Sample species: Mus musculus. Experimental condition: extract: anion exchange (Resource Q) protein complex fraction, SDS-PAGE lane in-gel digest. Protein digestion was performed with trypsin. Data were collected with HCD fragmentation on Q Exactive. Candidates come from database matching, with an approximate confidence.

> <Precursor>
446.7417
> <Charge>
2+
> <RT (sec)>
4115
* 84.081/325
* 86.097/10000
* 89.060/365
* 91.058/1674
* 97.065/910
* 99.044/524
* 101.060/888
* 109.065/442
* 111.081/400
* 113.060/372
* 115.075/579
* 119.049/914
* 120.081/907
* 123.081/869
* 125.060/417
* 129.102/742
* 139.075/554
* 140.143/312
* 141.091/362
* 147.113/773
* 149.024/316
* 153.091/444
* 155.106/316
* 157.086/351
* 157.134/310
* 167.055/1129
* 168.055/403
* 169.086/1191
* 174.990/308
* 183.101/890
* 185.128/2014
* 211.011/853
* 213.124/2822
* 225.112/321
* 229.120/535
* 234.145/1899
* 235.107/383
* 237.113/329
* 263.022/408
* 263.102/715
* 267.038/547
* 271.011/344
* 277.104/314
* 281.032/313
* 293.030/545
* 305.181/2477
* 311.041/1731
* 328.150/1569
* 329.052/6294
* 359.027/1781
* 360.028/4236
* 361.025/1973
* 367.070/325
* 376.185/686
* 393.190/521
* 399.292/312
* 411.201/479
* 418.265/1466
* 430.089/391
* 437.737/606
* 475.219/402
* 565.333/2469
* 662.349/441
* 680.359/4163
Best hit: [Formyl]-ALDFIASK
Chance of being right: 0.85
Formula: C41H65N9O13
Theoretical neutral mass: 891.4702 Da
Intensity explained: 49%
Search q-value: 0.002
Measured neutral mass: 891.469 Da
Stretches of unproven order: A1-L2
Identified fragments: immonium K-NH3 = 84.081 | immonium L/I = 86.097 | immonium F = 120.081 | y1-H2O = 129.102 | y1 = 147.113 | a2 = 185.128 | b2 = 213.124 | int LD = 229.120 | y2 = 234.145 | int DF-CO = 235.107 | int DF = 263.102 | y3 = 305.181 | b3 = 328.150 | int LDF = 376.185 | y4 = 418.265 | precursor-H2O++ = 437.737 | b4 = 475.219 | y5 = 565.333 | y6-H2O = 662.349 | y6 = 680.359